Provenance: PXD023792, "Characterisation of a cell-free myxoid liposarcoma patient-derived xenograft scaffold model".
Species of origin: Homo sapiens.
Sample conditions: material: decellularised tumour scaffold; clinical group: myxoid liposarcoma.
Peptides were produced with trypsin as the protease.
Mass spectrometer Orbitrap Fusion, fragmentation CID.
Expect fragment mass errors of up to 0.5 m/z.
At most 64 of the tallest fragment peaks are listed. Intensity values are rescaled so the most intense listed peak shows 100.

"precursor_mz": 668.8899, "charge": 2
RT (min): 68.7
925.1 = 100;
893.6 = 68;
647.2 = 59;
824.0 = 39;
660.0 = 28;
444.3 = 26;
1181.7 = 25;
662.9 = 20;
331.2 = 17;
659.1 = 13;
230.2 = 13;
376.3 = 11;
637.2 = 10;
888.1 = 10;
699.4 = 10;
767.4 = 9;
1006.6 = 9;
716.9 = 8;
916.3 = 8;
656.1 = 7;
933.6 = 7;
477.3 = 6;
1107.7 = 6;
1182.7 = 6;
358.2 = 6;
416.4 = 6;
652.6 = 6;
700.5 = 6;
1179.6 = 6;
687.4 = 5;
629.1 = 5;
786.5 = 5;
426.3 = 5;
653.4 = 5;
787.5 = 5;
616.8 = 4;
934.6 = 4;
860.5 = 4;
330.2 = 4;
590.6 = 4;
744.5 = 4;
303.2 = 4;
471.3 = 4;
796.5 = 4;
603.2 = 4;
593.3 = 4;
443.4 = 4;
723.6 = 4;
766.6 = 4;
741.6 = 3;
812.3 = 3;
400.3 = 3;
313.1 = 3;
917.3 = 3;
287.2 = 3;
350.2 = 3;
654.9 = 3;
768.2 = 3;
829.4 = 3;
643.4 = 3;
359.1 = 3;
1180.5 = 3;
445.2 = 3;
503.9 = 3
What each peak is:
376.3 → y1
477.3 → y2
647.2 → y4
796.5 → y5
893.6 → y6
1006.6 → y7
503.9 → y7++
331.2 → b1
444.3 → b2
860.5 → b6
358.2 → y1-H2O
426.3 → b2-H2O
303.2 → a1
416.4 → a2
933.6 → a7
660.0 → precursor-H2O++
445.2 → b2 13C
Top hit: [+229.1629]-TLPC[+45.9877]GLTK[+229.1629]
Reliability: 99%
PTMs: a TMT 6/10/11-plex tag on the N-terminus, methylthio (MMTS) blocking on C4 and a TMT 6/10/11-plex tag on K8; Calculated monoisotopic mass: 1335.7660 Da; Precursor mass error: -0.6 ppm; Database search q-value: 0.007; Species: Homo sapiens; Order not shown by the fragments: G5-L6